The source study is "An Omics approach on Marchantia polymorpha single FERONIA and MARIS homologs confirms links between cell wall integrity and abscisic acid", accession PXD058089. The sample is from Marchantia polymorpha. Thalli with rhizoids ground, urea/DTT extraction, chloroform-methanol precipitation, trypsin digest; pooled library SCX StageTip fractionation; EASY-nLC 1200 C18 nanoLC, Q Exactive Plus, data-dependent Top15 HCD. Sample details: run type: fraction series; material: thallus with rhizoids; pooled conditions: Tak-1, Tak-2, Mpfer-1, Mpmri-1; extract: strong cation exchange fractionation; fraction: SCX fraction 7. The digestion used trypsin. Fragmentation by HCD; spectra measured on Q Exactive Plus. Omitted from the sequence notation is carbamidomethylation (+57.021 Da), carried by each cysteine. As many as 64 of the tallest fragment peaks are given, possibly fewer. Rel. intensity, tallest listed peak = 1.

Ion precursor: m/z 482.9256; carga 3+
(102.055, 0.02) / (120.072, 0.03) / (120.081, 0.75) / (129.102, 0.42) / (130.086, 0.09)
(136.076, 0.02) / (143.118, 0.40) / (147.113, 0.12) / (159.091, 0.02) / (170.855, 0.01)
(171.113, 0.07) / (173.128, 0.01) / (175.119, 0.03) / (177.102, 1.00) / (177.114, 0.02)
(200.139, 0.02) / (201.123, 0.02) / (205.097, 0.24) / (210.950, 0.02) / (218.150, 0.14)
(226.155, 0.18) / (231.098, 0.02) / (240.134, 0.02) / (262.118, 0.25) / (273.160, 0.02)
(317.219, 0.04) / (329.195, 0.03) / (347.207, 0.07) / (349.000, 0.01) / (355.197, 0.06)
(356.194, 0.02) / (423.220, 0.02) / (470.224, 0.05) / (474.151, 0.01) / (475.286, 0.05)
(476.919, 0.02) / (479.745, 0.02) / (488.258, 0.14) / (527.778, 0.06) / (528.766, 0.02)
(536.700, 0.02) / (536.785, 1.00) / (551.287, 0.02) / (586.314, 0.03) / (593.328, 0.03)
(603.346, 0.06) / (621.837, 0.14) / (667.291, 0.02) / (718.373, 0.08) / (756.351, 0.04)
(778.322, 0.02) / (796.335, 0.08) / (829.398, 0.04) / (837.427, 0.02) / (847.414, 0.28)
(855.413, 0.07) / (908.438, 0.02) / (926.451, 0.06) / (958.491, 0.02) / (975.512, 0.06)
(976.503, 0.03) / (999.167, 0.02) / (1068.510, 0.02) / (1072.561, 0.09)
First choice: GFGIPKEDQGTVAK (prob. 0.99)
Mods: none
Formula: C64H103N17O21
Monoisotopic mass: 1445.7514 Da
Mass error: +2.4 ppm
Explained intensity: 88%
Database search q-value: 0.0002
From protein: aconitate hydratase (AXG93_1409s1050, A0A176WHX0)
Protein positions: 639-652
Measured neutral mass: 1445.755 Da
Stretches of unproven order: G1-F2, G10-T11
Labelled peaks: 102.06 (E immonium); 120.08 (F immonium); 129.10 (y(1)-H2O); 130.09 (y(1)-NH3); 143.12 (internal GI-CO); 147.11 (y(1)); 171.11 (internal GI); 177.10 (a(2)); 200.14 (y(2)-H2O); 201.12 (y(2)-NH3); 205.10 (b(2)); 218.15 (y(2)); 226.16 (internal PK); 262.12 (b(3)); 317.22 (y(3)); 355.20 (internal PKE); 356.19 (b(7)-H2O²⁺); 470.22 (internal PKED); 475.29 (y(5)); 476.92 (prec-H2O³⁺); 479.75 (y(9)-NH3²⁺); 488.26 (y(9)²⁺); 527.78 (y(10)-H2O²⁺); 536.79 (y(10)²⁺); 586.31 (y(6)-NH3); 593.33 (y(11)²⁺); 603.35 (y(6)); 621.84 (y(12)²⁺); 718.37 (y(7)); 829.40 (y(8)-H2O); 847.41 (y(8)); 958.49 (y(9)-NH3); 975.51 (y(9)); 1072.56 (y(10))